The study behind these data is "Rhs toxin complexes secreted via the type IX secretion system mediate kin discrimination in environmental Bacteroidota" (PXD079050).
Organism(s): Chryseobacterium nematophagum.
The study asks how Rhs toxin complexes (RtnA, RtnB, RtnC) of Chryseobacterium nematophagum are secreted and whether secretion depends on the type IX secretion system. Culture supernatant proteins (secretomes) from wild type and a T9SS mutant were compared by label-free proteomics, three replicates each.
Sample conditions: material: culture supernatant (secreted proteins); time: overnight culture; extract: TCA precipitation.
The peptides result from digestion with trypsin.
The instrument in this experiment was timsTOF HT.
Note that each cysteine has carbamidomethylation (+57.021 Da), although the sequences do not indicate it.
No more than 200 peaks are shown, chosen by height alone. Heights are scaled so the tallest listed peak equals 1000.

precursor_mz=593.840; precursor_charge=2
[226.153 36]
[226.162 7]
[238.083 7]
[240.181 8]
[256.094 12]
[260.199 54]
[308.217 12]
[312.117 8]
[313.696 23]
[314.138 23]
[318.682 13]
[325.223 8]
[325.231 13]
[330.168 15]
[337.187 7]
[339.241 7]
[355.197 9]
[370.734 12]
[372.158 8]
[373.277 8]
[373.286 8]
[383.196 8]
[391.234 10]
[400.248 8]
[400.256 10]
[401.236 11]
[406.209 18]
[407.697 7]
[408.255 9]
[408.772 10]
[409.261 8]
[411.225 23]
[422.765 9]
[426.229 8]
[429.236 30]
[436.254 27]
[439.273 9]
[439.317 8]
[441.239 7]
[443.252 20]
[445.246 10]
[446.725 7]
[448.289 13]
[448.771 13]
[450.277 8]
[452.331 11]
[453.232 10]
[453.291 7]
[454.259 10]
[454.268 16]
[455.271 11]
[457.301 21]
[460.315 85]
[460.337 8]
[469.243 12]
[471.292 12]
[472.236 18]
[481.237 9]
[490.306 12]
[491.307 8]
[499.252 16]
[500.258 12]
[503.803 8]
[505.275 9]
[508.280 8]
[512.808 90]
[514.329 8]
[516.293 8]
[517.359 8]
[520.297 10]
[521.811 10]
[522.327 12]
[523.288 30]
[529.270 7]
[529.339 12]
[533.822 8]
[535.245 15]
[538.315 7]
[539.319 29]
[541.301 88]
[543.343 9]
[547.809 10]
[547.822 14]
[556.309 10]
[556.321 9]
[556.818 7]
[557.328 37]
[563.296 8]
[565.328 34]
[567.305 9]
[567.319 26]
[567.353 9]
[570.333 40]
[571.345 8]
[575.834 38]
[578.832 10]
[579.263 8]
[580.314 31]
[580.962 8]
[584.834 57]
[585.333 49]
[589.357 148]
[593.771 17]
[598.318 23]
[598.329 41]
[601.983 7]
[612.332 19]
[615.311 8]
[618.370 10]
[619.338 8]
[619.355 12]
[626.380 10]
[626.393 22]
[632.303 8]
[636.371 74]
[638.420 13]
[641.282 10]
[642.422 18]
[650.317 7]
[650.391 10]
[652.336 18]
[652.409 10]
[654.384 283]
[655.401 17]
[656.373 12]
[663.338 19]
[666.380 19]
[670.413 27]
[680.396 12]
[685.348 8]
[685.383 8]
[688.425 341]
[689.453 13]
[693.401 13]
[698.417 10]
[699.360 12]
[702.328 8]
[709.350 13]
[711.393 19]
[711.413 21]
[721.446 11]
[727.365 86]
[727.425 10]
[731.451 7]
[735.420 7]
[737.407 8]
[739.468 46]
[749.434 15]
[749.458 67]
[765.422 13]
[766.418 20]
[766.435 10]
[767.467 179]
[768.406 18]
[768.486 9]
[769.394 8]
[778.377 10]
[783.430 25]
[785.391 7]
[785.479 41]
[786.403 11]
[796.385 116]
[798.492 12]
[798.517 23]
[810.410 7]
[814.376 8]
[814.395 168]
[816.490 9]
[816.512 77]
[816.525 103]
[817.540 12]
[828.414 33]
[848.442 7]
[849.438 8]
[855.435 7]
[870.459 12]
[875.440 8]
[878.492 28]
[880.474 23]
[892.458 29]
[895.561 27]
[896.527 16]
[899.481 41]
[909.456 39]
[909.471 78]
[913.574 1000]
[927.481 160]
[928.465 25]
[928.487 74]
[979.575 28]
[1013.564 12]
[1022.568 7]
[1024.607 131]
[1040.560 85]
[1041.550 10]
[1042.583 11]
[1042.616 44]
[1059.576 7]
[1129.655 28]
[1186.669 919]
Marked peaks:
| m/z | ion |
|---|---|
| 260.199 | y2 |
| 373.286 | y3 |
| 460.315 | y4 |
| 589.357 | y5 |
| 688.425 | y6 |
| 816.525 | y7 |
| 913.574 | y8 |
| 1042.616 | y9 |
| 521.811 | y9²⁺ |
| 1129.655 | y10 |
| 565.328 | y10²⁺ |
| 499.252 | b5 |
| 598.318 | b6 |
| 727.365 | b7 |
| 814.395 | b8 |
| 407.697 | b8²⁺ |
| 927.481 | b9 |
| 1040.560 | b10 |
| 571.345 | y5-H2O |
| 670.413 | y6-H2O |
| 798.517 | y7-H2O |
| 400.248 | y7-NH3²⁺ |
| 895.561 | y8-H2O |
| 448.289 | y8-H2O²⁺ |
| 1024.607 | y9-H2O |
| 512.808 | y9-H2O²⁺ |
| 556.321 | y10-H2O²⁺ |
| 256.094 | b3-H2O |
| 481.237 | b5-H2O |
| 580.314 | b6-H2O |
| 709.350 | b7-H2O |
| 796.385 | b8-H2O |
| 909.471 | b9-H2O |
| 786.403 | a8 |
| 899.481 | a9 |
| 584.834 | p-H2O²⁺ |
| 1186.669 | p |
| 314.138 | int(SEP) |
| 325.223 | int(PKV) |
| 330.168 | int(ESL) |
| 337.187 | int(EPK-H2O) |
| 355.197 | int(EPK) |
| 429.236 | int(VESL) |
| 443.252 | int(ESLL) |
| 454.268 | int(EPKV) |
| 541.301 | int(PKVES) |
| 654.384 | int(PKVESL) |
| 556.818 | y10-H2O²⁺ M+1 |
| 585.333 | p-H2O²⁺ M+1 |
| 928.487 | b9 M+1 |
Peptide: GSEPKVESLLK
Confidence: 99%
Elemental formula: C52H91N13O18 | Cleavages seen: 10 of 10 | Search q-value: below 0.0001 | Observed mass: 1185.665 Da | Order not shown by the fragments: none